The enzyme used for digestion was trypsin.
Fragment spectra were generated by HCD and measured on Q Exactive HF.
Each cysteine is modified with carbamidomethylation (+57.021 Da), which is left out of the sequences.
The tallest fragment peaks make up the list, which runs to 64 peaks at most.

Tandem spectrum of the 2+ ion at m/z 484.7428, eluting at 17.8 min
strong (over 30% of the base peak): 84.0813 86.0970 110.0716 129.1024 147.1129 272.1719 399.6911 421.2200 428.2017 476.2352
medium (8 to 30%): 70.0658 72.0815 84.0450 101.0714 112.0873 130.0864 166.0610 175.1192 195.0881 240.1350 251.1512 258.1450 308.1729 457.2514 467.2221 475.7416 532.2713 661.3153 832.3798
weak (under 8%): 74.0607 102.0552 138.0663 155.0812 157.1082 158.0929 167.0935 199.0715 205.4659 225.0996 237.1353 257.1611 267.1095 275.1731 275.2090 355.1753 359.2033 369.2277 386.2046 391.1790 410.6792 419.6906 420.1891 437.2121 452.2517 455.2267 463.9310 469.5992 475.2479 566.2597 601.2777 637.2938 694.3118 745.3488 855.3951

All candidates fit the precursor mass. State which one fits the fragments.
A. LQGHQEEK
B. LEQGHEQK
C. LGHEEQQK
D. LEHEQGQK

LGHEEQQK, listed as C. Tally of matched b and y ions: 3 for A, 5 for B, 11 for C and 6 for D.

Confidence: very high
Fragment ions: 84.0450 is E-18 immonium; 84.0813 is K-17 immonium; 86.0970 is L/I immonium; 101.0714 is Q immonium; 102.0552 is E immonium; 110.0716 is H immonium; 129.1024 is y1-18; 130.0864 is y1-17; 147.1129 is y1; 167.0935 is int GH-28; 195.0881 is int GH; 257.1611 is y2-18; 258.1450 is y2-17; 267.1095 is int HE; 275.1731 is y2; 308.1729 is b3; 386.2046 is y3-17; 391.1790 is y6-17^2; 399.6911 is y6^2; 419.6906 is y7-17^2; 428.2017 is y7^2; 437.2121 is b4; 475.7416 is precursor-18^2; 476.2352 is precursor-17^2; 532.2713 is y4; 566.2597 is b5; 661.3153 is y5; 694.3118 is b6; 855.3951 is y7